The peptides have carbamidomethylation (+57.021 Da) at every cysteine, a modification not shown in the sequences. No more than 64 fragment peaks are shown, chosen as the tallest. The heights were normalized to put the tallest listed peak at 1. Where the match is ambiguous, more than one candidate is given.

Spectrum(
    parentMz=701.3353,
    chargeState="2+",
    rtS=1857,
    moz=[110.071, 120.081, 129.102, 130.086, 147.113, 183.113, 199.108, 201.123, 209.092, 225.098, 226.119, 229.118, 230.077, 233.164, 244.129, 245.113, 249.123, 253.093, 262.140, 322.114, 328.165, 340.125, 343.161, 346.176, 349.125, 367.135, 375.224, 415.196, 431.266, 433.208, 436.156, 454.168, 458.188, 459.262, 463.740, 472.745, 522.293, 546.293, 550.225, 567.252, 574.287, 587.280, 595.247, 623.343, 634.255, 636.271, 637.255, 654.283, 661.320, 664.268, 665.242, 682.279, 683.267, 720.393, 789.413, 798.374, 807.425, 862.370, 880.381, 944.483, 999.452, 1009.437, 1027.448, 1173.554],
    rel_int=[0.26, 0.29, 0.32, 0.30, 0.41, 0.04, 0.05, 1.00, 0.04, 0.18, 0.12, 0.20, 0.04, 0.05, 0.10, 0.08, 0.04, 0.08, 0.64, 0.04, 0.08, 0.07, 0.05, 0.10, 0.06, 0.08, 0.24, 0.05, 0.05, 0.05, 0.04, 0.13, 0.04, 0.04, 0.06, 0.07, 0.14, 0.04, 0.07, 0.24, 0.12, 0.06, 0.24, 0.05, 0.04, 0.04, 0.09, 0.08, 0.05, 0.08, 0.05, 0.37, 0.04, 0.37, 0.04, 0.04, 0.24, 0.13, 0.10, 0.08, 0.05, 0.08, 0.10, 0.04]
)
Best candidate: DINDHSPTFLDK (99%)
Modifications: none
Elemental formula: C61H92N16O22
Calculated mass: 1400.6572 Da
Matched intensity: 89%
Bond coverage: 10 of 11
Precursor neutral mass: 1400.656 Da
Residues whose order the peaks leave open: D1-I2
Fragment matches: 201.12 a2; 262.14 y2; 147.11 y1; 682.28 b6; 720.39 y6; 129.10 y1-H2O; 130.09 y1-NH3; 120.08 immonium F; 110.07 immonium H; 567.25 a5; 595.25 b5; 807.43 y7; 375.22 y3; 229.12 b2; 225.10 internal-HS; 522.29 y4; 454.17 internal-NDHS; 862.37 b8-H2O; 574.29 internal-PTFLD; 880.38 b8; 1027.45 b9; 346.18 internal-PTF; 244.13 y2-H2O; 654.28 a6; 664.27 b6-H2O; 367.14 internal-NDH; 245.11 y2-NH3; 253.09 internal-DH; 1009.44 b9-H2O; 328.17 internal-PTF-H2O; 944.48 y8; 472.75 y8(2+); 340.13 internal-DHS; 587.28 y10(2+); 463.74 y8-H2O(2+); 343.16 b3; 623.34 y5; 999.45 a9; 433.21 internal-SPTF; 199.11 internal-PT; 458.19 b4; 322.11 internal-DHS-H2O; 1173.55 y10; 230.08 internal-ND; 459.26 internal-PTFL; 789.41 y7-H2O; 249.12 internal-TF

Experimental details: Conditions of this sample: run type: standard. Fragment ions were generated by HCD. Origin: chemical peptide synthesis.